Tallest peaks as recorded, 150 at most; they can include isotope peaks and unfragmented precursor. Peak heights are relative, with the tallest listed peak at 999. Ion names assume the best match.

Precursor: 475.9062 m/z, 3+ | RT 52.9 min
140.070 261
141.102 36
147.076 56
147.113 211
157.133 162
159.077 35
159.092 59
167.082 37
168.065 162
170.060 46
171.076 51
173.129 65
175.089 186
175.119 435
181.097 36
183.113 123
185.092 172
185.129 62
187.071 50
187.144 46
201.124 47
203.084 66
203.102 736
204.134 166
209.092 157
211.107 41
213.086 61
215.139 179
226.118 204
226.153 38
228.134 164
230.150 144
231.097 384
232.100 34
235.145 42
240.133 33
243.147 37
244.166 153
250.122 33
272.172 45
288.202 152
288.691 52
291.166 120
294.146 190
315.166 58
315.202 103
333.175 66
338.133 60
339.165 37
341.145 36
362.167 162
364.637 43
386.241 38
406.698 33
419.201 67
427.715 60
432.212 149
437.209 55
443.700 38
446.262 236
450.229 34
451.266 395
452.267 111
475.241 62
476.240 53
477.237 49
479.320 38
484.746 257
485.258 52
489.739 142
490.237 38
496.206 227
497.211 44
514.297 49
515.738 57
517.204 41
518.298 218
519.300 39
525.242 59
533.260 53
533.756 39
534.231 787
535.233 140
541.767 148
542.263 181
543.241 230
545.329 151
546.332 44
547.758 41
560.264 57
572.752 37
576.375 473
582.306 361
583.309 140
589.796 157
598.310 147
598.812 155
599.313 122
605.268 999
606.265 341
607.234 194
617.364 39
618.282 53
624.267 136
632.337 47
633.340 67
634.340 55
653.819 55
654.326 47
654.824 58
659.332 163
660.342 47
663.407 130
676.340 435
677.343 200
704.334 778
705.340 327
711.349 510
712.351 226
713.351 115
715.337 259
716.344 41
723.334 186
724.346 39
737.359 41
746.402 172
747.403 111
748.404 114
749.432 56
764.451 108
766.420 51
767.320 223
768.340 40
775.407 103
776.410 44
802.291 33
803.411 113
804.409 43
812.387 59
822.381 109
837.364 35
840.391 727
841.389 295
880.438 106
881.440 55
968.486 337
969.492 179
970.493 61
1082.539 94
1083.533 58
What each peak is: [(203.10, "a2"), (840.39, "y6"), (711.35, "y5"), (175.12, "y1"), (451.27, "y3"), (231.10, "b2"), (582.31, "y4"), (968.49, "y7"), (841.39, "y6 13C"), (484.75, "y7^2"), (712.35, "y5 13C"), (969.49, "y7 13C"), (589.80, "y9-NH3^2"), (598.81, "y9^2 13C"), (288.20, "y2"), (541.77, "y8^2"), (598.31, "y9^2"), (583.31, "y4 13C"), (599.31, "y9^2 13C2"), (713.35, "parent^2"), (452.27, "y3 13C"), (822.38, "y6-H2O"), (970.49, "y7 13C2"), (213.09, "b2-H2O"), (533.26, "y8-NH3^2"), (232.10, "b2 13C")]
Proposed peptide: TELNKEEMYIR [very high]
Modifications: none
Precursor mass error: -0.1 ppm
Backbone bonds with an ion: 9 of 10
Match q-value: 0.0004
Taxon: Rattus norvegicus
Precursor neutral mass: 1424.697 Da

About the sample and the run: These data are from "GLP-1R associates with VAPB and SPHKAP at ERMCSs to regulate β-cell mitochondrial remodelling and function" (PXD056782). The sample was obtained from Rattus norvegicus. Sample details: material: beta cell line (insulinoma cells); extract: anti-FLAG co-immunoprecipitate, on-bead tryptic digest. Protease: trypsin. Fragmentation was carried out by HCD, with Q Exactive as the instrument.